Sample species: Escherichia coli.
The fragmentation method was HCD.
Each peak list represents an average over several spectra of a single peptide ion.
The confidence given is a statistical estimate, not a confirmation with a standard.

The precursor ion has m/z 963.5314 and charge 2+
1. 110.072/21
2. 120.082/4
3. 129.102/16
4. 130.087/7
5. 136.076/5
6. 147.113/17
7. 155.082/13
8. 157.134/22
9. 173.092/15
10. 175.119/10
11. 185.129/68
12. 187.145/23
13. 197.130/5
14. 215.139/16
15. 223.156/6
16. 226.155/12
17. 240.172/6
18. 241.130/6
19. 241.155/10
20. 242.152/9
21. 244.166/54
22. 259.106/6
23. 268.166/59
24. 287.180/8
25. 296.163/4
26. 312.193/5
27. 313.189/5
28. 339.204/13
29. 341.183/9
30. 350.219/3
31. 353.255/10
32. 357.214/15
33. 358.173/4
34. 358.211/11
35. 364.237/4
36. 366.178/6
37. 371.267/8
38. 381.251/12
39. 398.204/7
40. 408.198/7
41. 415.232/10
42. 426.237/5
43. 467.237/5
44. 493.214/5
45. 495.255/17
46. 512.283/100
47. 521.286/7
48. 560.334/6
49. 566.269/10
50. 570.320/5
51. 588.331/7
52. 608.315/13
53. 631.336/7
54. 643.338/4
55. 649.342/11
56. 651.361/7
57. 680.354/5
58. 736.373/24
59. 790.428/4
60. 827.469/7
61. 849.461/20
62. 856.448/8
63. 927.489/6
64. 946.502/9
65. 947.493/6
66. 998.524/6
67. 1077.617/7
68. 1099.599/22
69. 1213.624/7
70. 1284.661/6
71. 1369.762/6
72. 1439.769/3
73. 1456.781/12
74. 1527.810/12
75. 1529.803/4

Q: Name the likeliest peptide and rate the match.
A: IATIASGNVHIISHPGNPK
Posterior probability: 0.99

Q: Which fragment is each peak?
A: {"512.283": "y5", "185.129": "b2", "268.166": "b3-H2O", "244.166": "y2", "736.373": "y7", "187.145": "internal-TI-CO", "157.134": "a2", "1099.599": "y10", "110.072": "immonium H", "849.461": "y8", "147.113": "y1", "495.255": "y5-NH3", "215.139": "internal-TI", "129.102": "y1-H2O", "173.092": "internal-AT", "357.214": "internal-ATIA", "155.082": "internal-PG", "381.251": "b4-H2O", "1527.810": "y15", "1456.781": "y14", "226.155": "y2-H2O", "358.211": "y3", "649.342": "y6", "415.232": "y4", "341.183": "y3-NH3", "946.502": "b10-H2O", "408.198": "internal-GNVH", "1077.617": "b11", "398.204": "y4-NH3", "827.469": "b9", "130.087": "y1-NH3", "1369.762": "y13", "947.493": "b10-NH3", "259.106": "internal-SGN", "366.178": "internal-PGNP", "197.130": "internal-TI-H2O", "364.237": "internal-HII", "358.173": "internal-SGNV", "350.219": "internal-VHI", "1439.769": "y14-NH3"}

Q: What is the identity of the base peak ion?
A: Ion y5 is the peak at m/z 512.283: the last 5 residues (PGNPK), charge 1+.